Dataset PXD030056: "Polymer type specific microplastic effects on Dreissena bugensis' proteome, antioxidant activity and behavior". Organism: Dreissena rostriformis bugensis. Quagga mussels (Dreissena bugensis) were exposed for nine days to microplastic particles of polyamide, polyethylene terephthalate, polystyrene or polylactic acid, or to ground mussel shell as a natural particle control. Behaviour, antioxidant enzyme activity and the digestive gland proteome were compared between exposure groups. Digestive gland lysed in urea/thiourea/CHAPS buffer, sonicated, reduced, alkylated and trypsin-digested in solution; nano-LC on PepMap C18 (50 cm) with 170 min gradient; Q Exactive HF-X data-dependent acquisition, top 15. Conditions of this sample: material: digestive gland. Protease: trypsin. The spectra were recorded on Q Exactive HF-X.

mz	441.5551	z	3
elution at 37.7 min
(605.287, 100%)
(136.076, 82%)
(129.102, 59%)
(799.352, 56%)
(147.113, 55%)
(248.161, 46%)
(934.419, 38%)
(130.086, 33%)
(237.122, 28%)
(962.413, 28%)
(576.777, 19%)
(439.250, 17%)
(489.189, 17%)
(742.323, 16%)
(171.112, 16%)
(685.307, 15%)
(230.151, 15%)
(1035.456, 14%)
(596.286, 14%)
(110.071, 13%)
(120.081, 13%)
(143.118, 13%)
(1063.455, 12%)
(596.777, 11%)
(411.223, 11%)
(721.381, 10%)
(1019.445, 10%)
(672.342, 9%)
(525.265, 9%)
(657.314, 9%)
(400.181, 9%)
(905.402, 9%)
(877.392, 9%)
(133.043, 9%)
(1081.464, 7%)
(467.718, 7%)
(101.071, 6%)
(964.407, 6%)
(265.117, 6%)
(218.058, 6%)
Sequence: LGC(cam)DRPVNYTK
Conf.: 99%
Other contenders: none
Mods: carbamidomethylation on C3
Elemental formula: C56H91N17O18S
Theoretical neutral mass: 1321.6449 Da
Precursor error: -1.1 ppm
Explained intensity: 67%
Cleavages seen: 8 of 10
Protein match: 15-oxoprostaglandin 13-reductase (DPMN_053644, A0A9D4CP60)
Peptide ends: one end was not made by the enzyme
Order not shown by the fragments: C3-D4, P6-V7
Fragment assignments:
(605.287, 100%) [y10^2]
(136.076, 82%) [imm(Y)]
(129.102, 59%) [y1-18]
(799.352, 56%) [?]
(147.113, 55%) [y1]
(248.161, 46%) [y2]
(934.419, 38%) [?]
(130.086, 33%) [y1-17]
(237.122, 28%) [internal YT-28]
(962.413, 28%) [?]
(576.777, 19%) [y9^2]
(439.250, 17%) [y7^2]
(489.189, 17%) [internal GC(cam)DR]
(742.323, 16%) [?]
(171.112, 16%) [b2]
(685.307, 15%) [?]
(230.151, 15%) [y2-18]
(1035.456, 14%) [?]
(596.286, 14%) [y10-18^2]
(110.071, 13%) [?]
(120.081, 13%) [?]
(143.118, 13%) [a2]
(1063.455, 12%) [?]
(596.777, 11%) [y10-17^2]
(411.223, 11%) [y3]
(721.381, 10%) [y6]
(1019.445, 10%) [?]
(672.342, 9%) [?]
(525.265, 9%) [y4]
(657.314, 9%) [?]
(400.181, 9%) [?]
(905.402, 9%) [?]
(877.392, 9%) [?]
(133.043, 9%) [imm(C(cam))]
(1081.464, 7%) [?]
(467.718, 7%) [?]
(101.071, 6%) [?]
(964.407, 6%) [?]
(265.117, 6%) [internal YT]
(218.058, 6%) [internal GC(cam)]